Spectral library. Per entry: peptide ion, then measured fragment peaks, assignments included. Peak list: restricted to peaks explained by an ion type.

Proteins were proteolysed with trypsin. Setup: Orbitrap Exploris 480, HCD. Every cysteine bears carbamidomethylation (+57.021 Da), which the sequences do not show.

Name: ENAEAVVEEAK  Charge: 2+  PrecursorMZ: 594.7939
m/z:102.055, relInt:29, label:a1
m/z:129.102, relInt:60, label:y1-H2O
m/z:147.113, relInt:13, label:y1
m/z:201.123, relInt:11, label:y2-NH3
m/z:216.098, relInt:70, label:a2
m/z:218.150, relInt:16, label:y2
m/z:226.082, relInt:28, label:b2-H2O
m/z:244.092, relInt:100, label:b2
m/z:329.181, relInt:11, label:y3-H2O
m/z:347.192, relInt:11, label:y3
m/z:459.207, relInt:6, label:y4-NH3
m/z:476.235, relInt:16, label:y4
m/z:575.304, relInt:18, label:y5
m/z:745.408, relInt:13, label:y7
m/z:874.448, relInt:12, label:y8
Estimated confidence: secure, 99%

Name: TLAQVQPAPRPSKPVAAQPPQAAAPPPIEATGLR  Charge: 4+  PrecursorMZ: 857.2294
m/z:101.071, relInt:5, label:imm(Q)
m/z:141.102, relInt:3, label:internal PA-CO
m/z:167.118, relInt:2, label:internal PP-CO
m/z:169.096, relInt:3, label:internal PA
m/z:175.119, relInt:3, label:y1
m/z:187.144, relInt:37, label:a2
m/z:195.112, relInt:5, label:internal PP
m/z:200.103, relInt:9, label:internal AQ
m/z:215.138, relInt:26, label:b2
m/z:228.133, relInt:3, label:internal QV
m/z:286.175, relInt:7, label:b3
m/z:299.172, relInt:3, label:internal AQV
m/z:313.186, relInt:2, label:internal LAQ
m/z:323.171, relInt:6, label:internal QPP
m/z:394.207, relInt:9, label:internal QPAP
m/z:414.235, relInt:12, label:b4
m/z:427.230, relInt:2, label:internal AQVQ
m/z:428.745, relInt:6, label:y8++
m/z:465.246, relInt:9, label:internal PPQAA
m/z:477.273, relInt:23, label:y9++
m/z:485.306, relInt:3, label:a5
m/z:495.292, relInt:6, label:b5-H2O
m/z:496.277, relInt:4, label:b5-NH3
m/z:513.302, relInt:13, label:b5
m/z:517.306, relInt:2, label:y5
m/z:525.799, relInt:84, label:y10++
m/z:536.282, relInt:14, label:internal PPQAAA
m/z:561.320, relInt:2, label:y11++
m/z:561.826, relInt:3, label:y11++ isotope
m/z:623.350, relInt:4, label:b6-H2O
m/z:641.360, relInt:13, label:b6
m/z:646.355, relInt:4, label:y6
m/z:745.417, relInt:3, label:b22+++
m/z:769.102, relInt:2, label:b23+++
m/z:793.438, relInt:16, label:y16++
m/z:809.455, relInt:3, label:b8
m/z:848.460, relInt:3, label:y17-H2O++
m/z:921.024, relInt:5, label:b18++
m/z:953.541, relInt:34, label:y9
m/z:969.558, relInt:2, label:b19++
m/z:1032.594, relInt:3, label:y10-H2O
m/z:1033.592, relInt:3, label:y10-H2O isotope
m/z:1050.593, relInt:100, label:y10
m/z:1081.589, relInt:5, label:y22-H2O++
m/z:1082.089, relInt:7, label:b21++
m/z:1117.618, relInt:3, label:b22++
m/z:1121.637, relInt:13, label:y11
m/z:1153.143, relInt:5, label:b23++
m/z:1180.155, relInt:4, label:b24-NH3++
m/z:1188.663, relInt:20, label:b24++
m/z:1192.665, relInt:7, label:y12
m/z:1263.700, relInt:4, label:y13
m/z:1841.031, relInt:5, label:b18
Estimated confidence: secure, 99%

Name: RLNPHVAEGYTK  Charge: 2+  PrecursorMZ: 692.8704
m/z:110.071, relInt:16, label:imm(H)
m/z:129.102, relInt:89, label:y1-H2O
m/z:130.086, relInt:26, label:y1-NH3
m/z:136.075, relInt:19, label:imm(Y)
m/z:147.113, relInt:59, label:y1
m/z:248.161, relInt:100, label:y2
m/z:384.236, relInt:40, label:b3
m/z:468.248, relInt:49, label:y4
m/z:487.763, relInt:41, label:b9++
m/z:569.293, relInt:28, label:b10++
m/z:597.290, relInt:19, label:y5
m/z:610.814, relInt:18, label:b11-H2O++
m/z:618.349, relInt:32, label:b5
m/z:619.818, relInt:16, label:b11++
m/z:668.329, relInt:44, label:y6
m/z:683.859, relInt:24, label:p-H2O++
m/z:684.357, relInt:52, label:p-NH3++
m/z:689.423, relInt:16, label:a6
m/z:717.417, relInt:38, label:b6
m/z:767.391, relInt:27, label:y7
m/z:788.446, relInt:28, label:b7
m/z:917.503, relInt:56, label:b8
m/z:974.512, relInt:18, label:b9
m/z:1001.513, relInt:19, label:y9
m/z:1109.591, relInt:26, label:a10
m/z:1137.580, relInt:56, label:b10
Estimated confidence: secure, 99%

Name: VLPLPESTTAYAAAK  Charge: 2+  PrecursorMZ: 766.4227
m/z:129.102, relInt:4, label:y1-H2O
m/z:136.076, relInt:3, label:imm(Y)
m/z:147.113, relInt:5, label:y1
m/z:183.149, relInt:42, label:internal LP-CO
m/z:185.165, relInt:20, label:a2
m/z:199.108, relInt:3, label:internal PE-CO
m/z:211.144, relInt:35, label:internal LP
m/z:213.159, relInt:17, label:b2
m/z:214.118, relInt:9, label:internal AAA
m/z:218.150, relInt:3, label:y2
m/z:227.102, relInt:8, label:internal PE
m/z:310.212, relInt:20, label:b3
m/z:314.134, relInt:2, label:internal PES
m/z:324.229, relInt:2, label:internal LPL
m/z:360.223, relInt:2, label:y4
m/z:395.303, relInt:3, label:a4
m/z:423.295, relInt:4, label:b4
m/z:437.239, relInt:2, label:internal PLPE
m/z:523.287, relInt:3, label:y5
m/z:546.272, relInt:4, label:y11-H2O++
m/z:555.277, relInt:62, label:y11++
m/z:594.329, relInt:3, label:y6
m/z:611.816, relInt:4, label:y12++
m/z:660.343, relInt:12, label:y13++
m/z:695.370, relInt:2, label:y7
m/z:716.889, relInt:3, label:y14++
m/z:883.450, relInt:15, label:y9
m/z:1012.493, relInt:7, label:y10
m/z:1091.525, relInt:6, label:y11-H2O
m/z:1109.547, relInt:100, label:y11
m/z:1204.613, relInt:2, label:y12-H2O
m/z:1205.601, relInt:1, label:y12-NH3
m/z:1222.635, relInt:4, label:y12
m/z:1319.685, relInt:19, label:y13
Estimated confidence: secure, 99%